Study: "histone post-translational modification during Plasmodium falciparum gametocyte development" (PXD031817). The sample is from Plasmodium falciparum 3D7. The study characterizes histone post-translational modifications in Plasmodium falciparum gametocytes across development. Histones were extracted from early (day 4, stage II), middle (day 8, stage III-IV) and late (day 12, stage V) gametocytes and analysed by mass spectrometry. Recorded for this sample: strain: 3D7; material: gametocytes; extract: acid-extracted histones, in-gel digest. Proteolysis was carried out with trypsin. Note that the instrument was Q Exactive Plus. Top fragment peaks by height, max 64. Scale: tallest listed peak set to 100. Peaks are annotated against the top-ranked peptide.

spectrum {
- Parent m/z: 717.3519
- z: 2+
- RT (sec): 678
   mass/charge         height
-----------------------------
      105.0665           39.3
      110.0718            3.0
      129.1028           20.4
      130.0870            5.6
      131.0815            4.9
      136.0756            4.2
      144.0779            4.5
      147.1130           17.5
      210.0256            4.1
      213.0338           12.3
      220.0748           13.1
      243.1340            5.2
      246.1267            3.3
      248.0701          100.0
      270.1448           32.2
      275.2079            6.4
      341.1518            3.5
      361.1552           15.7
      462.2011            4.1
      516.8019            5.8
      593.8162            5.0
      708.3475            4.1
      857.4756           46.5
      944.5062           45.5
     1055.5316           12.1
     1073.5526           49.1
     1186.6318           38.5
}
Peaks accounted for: y1-H2O (129.1028), y1-NH3 (130.0870), y1 (147.1130), a2 (220.0748), internal IE (243.1340), b2 (248.0701), y2 (275.2079), b3 (361.1552), y10^2 (593.8162), parent-H2O^2 (708.3475), y7 (857.4756), y8 (944.5062), y9-H2O (1055.5316), y9 (1073.5526), y10 (1186.6318)
Candidates:
#1 SC[Carbamidomethyl]IESPNEELKK	0.99
Modifications: carbamidomethylation on C2 | Theoretical neutral mass: 1432.6868 Da | Error: +1.7 ppm | Intensity explained: 76% | Bonds covered: 6 of 11 | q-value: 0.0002 | Taxon: Plasmodium falciparum